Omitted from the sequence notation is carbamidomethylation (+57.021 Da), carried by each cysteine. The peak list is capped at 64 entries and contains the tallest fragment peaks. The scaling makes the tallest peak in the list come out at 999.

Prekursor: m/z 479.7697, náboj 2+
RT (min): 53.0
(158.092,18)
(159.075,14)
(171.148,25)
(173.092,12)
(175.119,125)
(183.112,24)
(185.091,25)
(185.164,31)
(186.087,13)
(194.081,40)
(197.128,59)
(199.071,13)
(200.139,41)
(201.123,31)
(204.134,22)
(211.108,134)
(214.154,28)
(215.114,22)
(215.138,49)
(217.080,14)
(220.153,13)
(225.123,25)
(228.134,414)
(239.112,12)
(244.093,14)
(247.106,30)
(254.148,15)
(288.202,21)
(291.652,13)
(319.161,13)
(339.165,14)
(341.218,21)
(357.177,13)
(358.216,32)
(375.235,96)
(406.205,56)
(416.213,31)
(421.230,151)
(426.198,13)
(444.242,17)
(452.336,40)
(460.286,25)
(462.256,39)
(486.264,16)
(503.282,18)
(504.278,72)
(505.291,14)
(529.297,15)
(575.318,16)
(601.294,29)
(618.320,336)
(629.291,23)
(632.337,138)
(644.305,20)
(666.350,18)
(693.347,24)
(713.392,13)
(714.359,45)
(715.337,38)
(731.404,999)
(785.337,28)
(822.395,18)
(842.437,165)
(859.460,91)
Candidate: VQINESIR (0.99)
Modifications: none
Formula: C40H71N13O14
Calculated monoisotopic mass: 957.5243 Da
Precursor error: +0.5 ppm
Explained intensity: 72%
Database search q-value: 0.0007
Source protein: Ribose-phosphate pyrophosphokinase (prs, O67556)
Organism: Aquifex aeolicus
Stretches of unproven order: none
Fragment ions:
mz,ion
158.092,y1-NH3
175.119,y1
183.112,int. SI-H2O
199.071,int. ES-H2O
200.139,a2
201.123,int. SI
211.108,b2-NH3
217.080,int. ES
228.134,b2
244.093,int. NE
288.202,y2
339.165,int. INE-H2O
341.218,b3
357.177,int. INE
375.235,y3
421.230,y7-H2O²⁺
486.264,y4-H2O
504.278,y4
601.294,y5-NH3
618.320,y5
713.392,y6-H2O
731.404,y6
842.437,y7-NH3
859.460,y7

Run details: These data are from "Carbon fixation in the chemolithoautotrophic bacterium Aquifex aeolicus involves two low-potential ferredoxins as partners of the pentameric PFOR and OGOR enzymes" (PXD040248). Taxon: Aquifex aeolicus. The digestion used trypsin. MS instrument: Q Exactive | fragmentation: HCD.